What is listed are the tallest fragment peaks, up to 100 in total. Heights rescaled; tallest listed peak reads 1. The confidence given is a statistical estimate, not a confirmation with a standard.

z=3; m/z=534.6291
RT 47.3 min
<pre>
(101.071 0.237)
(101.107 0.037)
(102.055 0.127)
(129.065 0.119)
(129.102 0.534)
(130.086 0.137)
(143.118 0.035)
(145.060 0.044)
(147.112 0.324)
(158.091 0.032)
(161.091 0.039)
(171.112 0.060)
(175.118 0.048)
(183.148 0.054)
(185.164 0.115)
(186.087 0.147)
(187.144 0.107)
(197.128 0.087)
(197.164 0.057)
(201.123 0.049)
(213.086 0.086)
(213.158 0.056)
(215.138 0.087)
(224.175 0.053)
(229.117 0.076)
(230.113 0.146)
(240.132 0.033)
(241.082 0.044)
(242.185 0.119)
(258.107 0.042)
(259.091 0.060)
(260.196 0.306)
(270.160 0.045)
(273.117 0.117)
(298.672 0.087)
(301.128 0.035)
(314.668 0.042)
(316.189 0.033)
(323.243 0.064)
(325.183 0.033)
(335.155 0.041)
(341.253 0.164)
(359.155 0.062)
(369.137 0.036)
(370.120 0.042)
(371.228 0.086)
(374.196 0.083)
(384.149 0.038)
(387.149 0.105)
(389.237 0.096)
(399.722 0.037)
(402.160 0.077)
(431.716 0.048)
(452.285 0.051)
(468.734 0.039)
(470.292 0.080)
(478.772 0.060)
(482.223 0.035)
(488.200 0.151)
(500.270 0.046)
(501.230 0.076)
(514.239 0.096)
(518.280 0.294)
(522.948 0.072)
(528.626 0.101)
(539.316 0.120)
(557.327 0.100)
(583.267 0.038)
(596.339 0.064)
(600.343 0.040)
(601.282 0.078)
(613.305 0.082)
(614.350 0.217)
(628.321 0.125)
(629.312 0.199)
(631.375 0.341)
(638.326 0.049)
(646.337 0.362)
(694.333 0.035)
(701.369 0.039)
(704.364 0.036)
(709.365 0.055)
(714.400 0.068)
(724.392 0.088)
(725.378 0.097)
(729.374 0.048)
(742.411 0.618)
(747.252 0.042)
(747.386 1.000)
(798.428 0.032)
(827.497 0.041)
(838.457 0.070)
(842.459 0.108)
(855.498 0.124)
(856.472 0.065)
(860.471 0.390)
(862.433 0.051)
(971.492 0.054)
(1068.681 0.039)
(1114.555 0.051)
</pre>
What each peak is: 147.11: y_1 +K | 260.20: y_2 +I | 389.24: y_3 +E | 518.28: y_4 +E | 646.34: y_5 +Q | 747.39: y_6 +T | 374.20: y_6++ | 860.47: y_7 +L | 242.19: b_2 +KL | 341.25: b_3 +V | 470.29: b_4 +E | 557.33: b_5 +S | 614.35: b_6 +G | 742.41: b_7 +Q | 855.50: b_8 +L | 478.77: b_9++ +T | 129.10: y_1-H2O | 130.09: y_1-NH3 | 371.23: y_3-H2O | 500.27: y_4-H2O | 628.32: y_5-H2O | 629.31: y_5-NH3 | 314.67: y_5-H2O++ | 729.37: y_6-H2O | 842.46: y_7-H2O | 971.49: y_8-NH3 | 224.18: b_2-H2O | 323.24: b_3-H2O | 452.29: b_4-H2O | 539.32: b_5-H2O | 270.16: b_5-H2O++ | 596.34: b_6-H2O | 298.67: b_6-H2O++ | 724.39: b_7-H2O | 725.38: b_7-NH3 | 838.46: b_8-NH3 | 101.11: a_1 | 827.50: a_8 | 528.63: prec-H2O+++ | 145.06: int. SG | 158.09: int. GQ-CO | 185.16: int. LV-CO | 186.09: int. GQ | 187.14: int. LT-CO | 197.13: int. LT-H2O | 201.12: int. VE-CO | 213.16: int. LV | 215.14: int. LT | 229.12: int. VE | 230.11: int. TQ | 241.08: int. EE-H2O | 258.11: int. QE | 259.09: int. EE | 273.12: int. SGQ | 359.16: int. TQE | 369.14: int. QEE-H2O | 387.15: int. QEE | 402.16: int. ESGQ | 488.20: int. TQEE | 101.07: imm Q | 102.06: imm E
Putative peptide: KLVESGQLTQEEIK
Probability: 0.99
Modifications: none | Chemical formula: C69H120N18O25 | Calculated monoisotopic mass: 1600.8672 Da | Backbone bonds with an ion: 12 of 13 | Protein's organism: Marchantia polymorpha | Measured neutral mass: 1600.865 Da | Stretches of unproven order: K1-L2

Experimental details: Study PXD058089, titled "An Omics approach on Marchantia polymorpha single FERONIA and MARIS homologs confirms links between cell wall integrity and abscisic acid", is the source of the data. In terms of species, the sample is from Marchantia polymorpha. Conditions of this sample: run type: fraction series; material: thallus with rhizoids; pooled conditions: Tak-1, Tak-2, Mpfer-1, Mpmri-1; extract: strong cation exchange fractionation; fraction: SCX fraction 7. The protease here was trypsin. Peptides were fragmented with HCD and the spectra were recorded on Q Exactive Plus.